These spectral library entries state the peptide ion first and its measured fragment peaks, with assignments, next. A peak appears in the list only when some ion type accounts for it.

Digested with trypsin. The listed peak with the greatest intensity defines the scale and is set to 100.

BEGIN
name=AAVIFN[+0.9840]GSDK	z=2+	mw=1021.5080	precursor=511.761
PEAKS
115.086,"26" <a2+>
120.081,"21" <imm. F>
147.113,"11" <y1+>
242.150,"32" <b3+>
262.137,"8" <y2+>
320.124,"2" <FN[+0.9840]G internal>
349.172,"5" <y3+>
388.183,"4" <y4-H2O+>
406.193,"31" <y4+>
521.219,"29" <y5+>
668.288,"100" <y6+>
781.373,"84" <y7+>
880.443,"27" <y8+>
951.477,"5" <y9+>
END
Probability correct: 99%

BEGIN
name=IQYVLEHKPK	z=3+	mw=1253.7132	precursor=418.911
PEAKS
110.071,"99" <imm. H>
136.076,"78" <imm. Y>
147.112,"33" <y1+>
242.150,"25" <b2+>
244.166,"69" <y2+>
367.222,"7" <y6-H2O++>
380.193,"13" <LEH internal>
395.205,"17" <EHK internal>
504.281,"6" <b4+>
620.345,"10" <y5-H2O+>
638.369,"39" <y5+>
751.447,"95" <y6+>
850.515,"36" <y7+>
1013.577,"40" <y8+>
1124.615,"100" <y9-NH3+>
1141.636,"14" <y9+>
END
Probability correct: 99%

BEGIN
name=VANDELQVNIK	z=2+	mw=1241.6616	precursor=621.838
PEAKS
129.100,"96" <y1-H2O+>
171.111,"72" <b2+>
260.196,"12" <y2+>
285.155,"10" <b3+>
301.115,"16" <AND internal>
374.240,"43" <y3+>
430.158,"7" <ANDE internal>
473.303,"46" <y4+>
572.309,"18" <y10++>
584.339,"18" <y5-NH3+>
601.365,"55" <y5+>
714.452,"77" <y6+>
753.347,"8" <b7-NH3+>
770.365,"8" <b7+>
825.487,"11" <y7-H2O+>
843.497,"53" <y7+>
958.521,"66" <y8+>
1055.538,"25" <y9-NH3+>
1072.563,"100" <y9+>
1126.575,"21" <y10-NH3+>
1143.602,"55" <y10+>
END
Probability correct: 99%